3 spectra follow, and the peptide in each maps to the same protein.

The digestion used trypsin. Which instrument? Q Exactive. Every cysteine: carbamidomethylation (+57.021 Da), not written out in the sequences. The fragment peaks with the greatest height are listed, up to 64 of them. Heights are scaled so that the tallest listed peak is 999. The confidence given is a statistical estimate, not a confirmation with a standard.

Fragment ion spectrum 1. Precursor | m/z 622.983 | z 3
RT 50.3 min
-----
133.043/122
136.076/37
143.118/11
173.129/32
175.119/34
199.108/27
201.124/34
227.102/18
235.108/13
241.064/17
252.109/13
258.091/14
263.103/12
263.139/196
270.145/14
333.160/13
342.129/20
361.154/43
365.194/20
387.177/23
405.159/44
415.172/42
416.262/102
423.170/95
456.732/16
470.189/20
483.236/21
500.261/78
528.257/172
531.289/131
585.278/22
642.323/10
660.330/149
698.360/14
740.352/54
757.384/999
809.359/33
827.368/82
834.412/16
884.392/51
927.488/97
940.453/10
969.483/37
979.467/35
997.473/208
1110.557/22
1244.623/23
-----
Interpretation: YGGHLPN[Deamidated]SIGIPEDQLR
Reliability: probable, 95%
Peak annotations: 136.076 -> imm Y | 173.129 -> int. SI-CO | 175.119 -> y1 | 199.108 -> int. PE-CO | 201.124 -> int. SI | 227.102 -> int. PE | 252.109 -> int. GGH | 342.129 -> int. PED | 365.194 -> int. GGHL | 387.177 -> a4 | 415.172 -> b4 | 416.262 -> y3 | 470.189 -> int. PEDQ | 500.261 -> a5 | 528.257 -> b5 | 531.289 -> y4 | 642.323 -> y5-H2O | 660.330 -> y5 | 740.352 -> y6-NH3 | 757.384 -> y6 | 809.359 -> b8-H2O | 827.368 -> b8 | 927.488 -> y8 | 940.453 -> b9 | 969.483 -> a10 | 979.467 -> b10-H2O | 997.473 -> b10 | 1110.557 -> b11

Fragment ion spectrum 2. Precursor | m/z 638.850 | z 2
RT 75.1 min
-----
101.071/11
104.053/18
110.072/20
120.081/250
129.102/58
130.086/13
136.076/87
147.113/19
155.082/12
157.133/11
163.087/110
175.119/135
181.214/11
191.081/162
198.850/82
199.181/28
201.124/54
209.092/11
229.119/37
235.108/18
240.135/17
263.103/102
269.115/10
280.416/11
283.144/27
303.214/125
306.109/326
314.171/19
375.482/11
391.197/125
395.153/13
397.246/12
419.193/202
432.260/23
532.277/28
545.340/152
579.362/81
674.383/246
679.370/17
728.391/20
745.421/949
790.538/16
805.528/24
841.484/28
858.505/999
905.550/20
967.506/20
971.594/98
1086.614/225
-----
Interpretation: [Carbamyl]-FDILAEIEKR
Reliability: probable, 90%
Peak annotations: 120.081 -> imm F | 163.087 -> a1 | 175.119 -> y1 | 191.081 -> b1 | 201.124 -> int. DI-CO | 229.119 -> int. DI | 303.214 -> y2 | 306.109 -> b2 | 314.171 -> int. LAE | 391.197 -> a3 | 419.193 -> b3 | 432.260 -> y3 | 532.277 -> b4 | 545.340 -> y4 | 674.383 -> y5 | 728.391 -> y6-NH3 | 745.421 -> y6 | 841.484 -> y7-NH3 | 858.505 -> y7 | 971.594 -> y8 | 1086.614 -> y9

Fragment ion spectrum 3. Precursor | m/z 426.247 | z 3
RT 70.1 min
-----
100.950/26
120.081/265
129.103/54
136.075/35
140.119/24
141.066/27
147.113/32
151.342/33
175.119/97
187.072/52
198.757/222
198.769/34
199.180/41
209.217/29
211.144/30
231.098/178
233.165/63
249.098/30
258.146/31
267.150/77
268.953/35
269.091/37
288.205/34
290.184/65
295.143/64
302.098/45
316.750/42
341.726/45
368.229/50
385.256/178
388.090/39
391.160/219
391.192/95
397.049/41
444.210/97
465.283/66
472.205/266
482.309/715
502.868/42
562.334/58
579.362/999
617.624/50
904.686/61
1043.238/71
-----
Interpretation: N[Deamidated]ADGILIPPPLR
Reliability: secure, 98%
Peak annotations: 175.119 -> y1 | 187.072 -> b2 | 211.144 -> int. IP | 288.205 -> y2 | 290.184 -> y5 2+ | 302.098 -> b3 | 368.229 -> y3-NH3 | 385.256 -> y3 | 444.210 -> a5 | 465.283 -> y4-NH3 | 472.205 -> b5 | 482.309 -> y4 | 562.334 -> y5-NH3 | 579.362 -> y5

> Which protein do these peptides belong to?
Class II fructose-1,6-bisphosphate aldolase (fba, A0A0B7GVL6, Treponema phagedenis).

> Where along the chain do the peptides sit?
NADGILIPPPLR (204-215), FDILAEIEKR (216-225), YGGHLPNSIGIPEDQLR (250-266).

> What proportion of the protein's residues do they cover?
39 of the 332 residues, or 12%.